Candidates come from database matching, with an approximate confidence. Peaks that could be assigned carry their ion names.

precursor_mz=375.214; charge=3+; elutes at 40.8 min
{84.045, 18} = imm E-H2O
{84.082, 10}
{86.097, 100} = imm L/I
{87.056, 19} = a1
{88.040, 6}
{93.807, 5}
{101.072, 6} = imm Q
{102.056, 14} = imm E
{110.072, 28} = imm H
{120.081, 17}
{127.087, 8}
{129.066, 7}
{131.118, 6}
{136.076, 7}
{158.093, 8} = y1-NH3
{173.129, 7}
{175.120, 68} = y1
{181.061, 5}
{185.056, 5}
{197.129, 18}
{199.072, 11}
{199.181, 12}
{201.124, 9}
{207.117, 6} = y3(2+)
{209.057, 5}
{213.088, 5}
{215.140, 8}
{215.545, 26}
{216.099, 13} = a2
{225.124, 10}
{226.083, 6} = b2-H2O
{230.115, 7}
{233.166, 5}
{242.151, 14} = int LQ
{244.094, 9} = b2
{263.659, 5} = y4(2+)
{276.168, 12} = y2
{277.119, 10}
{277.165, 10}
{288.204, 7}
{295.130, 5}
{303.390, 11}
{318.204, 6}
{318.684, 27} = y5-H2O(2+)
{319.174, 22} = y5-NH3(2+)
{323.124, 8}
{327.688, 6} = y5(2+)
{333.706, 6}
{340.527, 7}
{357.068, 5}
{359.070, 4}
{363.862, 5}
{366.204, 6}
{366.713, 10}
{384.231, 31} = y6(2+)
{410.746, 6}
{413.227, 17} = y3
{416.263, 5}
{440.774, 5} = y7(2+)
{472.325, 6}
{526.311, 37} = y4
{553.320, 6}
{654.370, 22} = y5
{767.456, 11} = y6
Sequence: NEILQIHTR [0.99]
Mods: none | Chemical formula: C48H82N16O15 | Theoretical neutral mass: 1122.6146 Da | Backbone bonds with an ion: 7 of 8 | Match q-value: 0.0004 | Precursor neutral mass: 1122.620 Da

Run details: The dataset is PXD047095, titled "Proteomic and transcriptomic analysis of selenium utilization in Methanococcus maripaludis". The sample originates from Methanococcus maripaludis. Experimental condition: strain: JJ (DSM 2067); genome: CP026606; material: cells; medium: McSe medium. enzyme=trypsin. Tandem mass spectra were obtained on Q Exactive by means of HCD fragmentation.